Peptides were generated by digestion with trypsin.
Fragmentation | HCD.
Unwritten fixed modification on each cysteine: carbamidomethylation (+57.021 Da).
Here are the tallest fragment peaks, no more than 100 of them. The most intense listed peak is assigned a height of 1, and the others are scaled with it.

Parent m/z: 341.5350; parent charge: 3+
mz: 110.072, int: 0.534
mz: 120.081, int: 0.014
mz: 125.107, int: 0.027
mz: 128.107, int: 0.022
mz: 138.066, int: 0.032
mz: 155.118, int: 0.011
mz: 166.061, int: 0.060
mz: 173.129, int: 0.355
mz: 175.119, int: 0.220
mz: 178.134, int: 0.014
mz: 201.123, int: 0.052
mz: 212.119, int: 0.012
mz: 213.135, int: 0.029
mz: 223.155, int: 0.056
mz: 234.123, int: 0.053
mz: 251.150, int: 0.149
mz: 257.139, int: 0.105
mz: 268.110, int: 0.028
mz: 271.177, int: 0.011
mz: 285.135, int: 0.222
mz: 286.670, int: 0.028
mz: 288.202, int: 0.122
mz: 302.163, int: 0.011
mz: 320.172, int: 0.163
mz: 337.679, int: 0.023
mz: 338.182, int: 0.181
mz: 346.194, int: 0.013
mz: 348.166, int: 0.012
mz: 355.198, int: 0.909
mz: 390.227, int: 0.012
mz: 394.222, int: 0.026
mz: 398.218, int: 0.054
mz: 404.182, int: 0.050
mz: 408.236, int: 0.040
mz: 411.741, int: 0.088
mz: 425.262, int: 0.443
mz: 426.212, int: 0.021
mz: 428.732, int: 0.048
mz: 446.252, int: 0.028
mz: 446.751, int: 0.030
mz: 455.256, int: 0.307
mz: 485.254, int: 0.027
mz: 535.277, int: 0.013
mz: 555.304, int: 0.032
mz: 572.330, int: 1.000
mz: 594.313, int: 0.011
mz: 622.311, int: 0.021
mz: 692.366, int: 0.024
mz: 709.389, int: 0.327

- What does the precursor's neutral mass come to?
  1021.583 Da, found by subtracting 1.00728 from the m/z and multiplying the difference by 3.

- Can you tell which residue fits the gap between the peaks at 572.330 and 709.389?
  Observed 137.059, residue mass 137.059, matched to histidine (H).

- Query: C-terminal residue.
  Arginine, R.

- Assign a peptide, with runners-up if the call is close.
  1) LSLHFHLR (secure, 99%)

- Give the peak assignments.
  immonium H = 110.072; immonium F = 120.081; a2 = 173.129; y1 = 175.119; b2 = 201.123; y3 2+ = 213.135; int(LH-CO) = 223.155; int(LH) = 251.150; int(HF-CO) = 257.139; y2-NH3 = 271.177; int(HF) = 285.135; y4 2+ = 286.670; y2 = 288.202; int(SLH-H2O) = 320.172; int(SLH) = 338.182; y5 2+ = 355.198; int(LHF) = 398.218; y3-NH3 = 408.236; y6 2+ = 411.741; y3 = 425.262; y7-H2O 2+ = 446.252; y7-H2O 2+ isotope = 446.751; y7 2+ = 455.256; int(SLHF) = 485.254; int(LHFH) = 535.277; y4-NH3 = 555.304; y4 = 572.330; y5-NH3 = 692.366; y5 = 709.389

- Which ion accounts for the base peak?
  At m/z 572.330: y4, corresponding to the last 4 residues (FHLR), charge 1+.